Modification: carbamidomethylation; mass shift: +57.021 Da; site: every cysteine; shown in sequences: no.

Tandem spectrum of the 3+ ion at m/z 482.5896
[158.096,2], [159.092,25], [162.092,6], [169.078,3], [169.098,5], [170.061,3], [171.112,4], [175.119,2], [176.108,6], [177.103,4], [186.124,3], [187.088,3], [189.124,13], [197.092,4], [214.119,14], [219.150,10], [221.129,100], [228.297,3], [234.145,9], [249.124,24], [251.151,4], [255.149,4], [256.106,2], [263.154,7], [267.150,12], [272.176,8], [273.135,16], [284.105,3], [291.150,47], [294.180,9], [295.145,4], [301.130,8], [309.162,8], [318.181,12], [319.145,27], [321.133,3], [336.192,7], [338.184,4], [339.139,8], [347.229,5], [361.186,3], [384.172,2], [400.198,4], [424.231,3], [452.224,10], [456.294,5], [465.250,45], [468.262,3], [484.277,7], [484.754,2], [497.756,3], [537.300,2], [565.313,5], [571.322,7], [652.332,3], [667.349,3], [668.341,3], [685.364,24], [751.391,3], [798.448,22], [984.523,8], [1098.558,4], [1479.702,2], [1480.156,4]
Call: TFVNWINSHLSK, 99%
Molecular formula: C67H100N18O18
Monoisotopic mass: 1444.7463 Da
Error: +0.5 ppm
Matched intensity: 42%
Backbone bonds with an ion: 7 of 11
Precursor neutral mass: 1444.747 Da
Order not fixed by the main ion series: T1-F2, V3-N4, S8-H9, S11-K12
Fragment matches: y2 = 234.15; y3 = 347.23; y5 = 571.32; y6 = 685.36; y7 = 798.45; y8 = 984.52; b2 = 249.12; y6-H2O = 667.35; y6-NH3 = 668.34; a2 = 221.13; internal NSH-H2O = 321.13; internal SHL = 338.18; internal NSH = 339.14; internal FVN = 361.19; internal VNW = 400.20; internal INSH = 452.22; imm(W) = 159.09

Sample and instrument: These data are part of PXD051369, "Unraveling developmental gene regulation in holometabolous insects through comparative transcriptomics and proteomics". Sample: Bombyx mori. Experimental condition: material: whole animal; time: pupa, day 3 post-pupation; stage: pupa. Peptides were produced with trypsin as the protease. How were the spectra acquired? On Orbitrap Exploris 480, using HCD.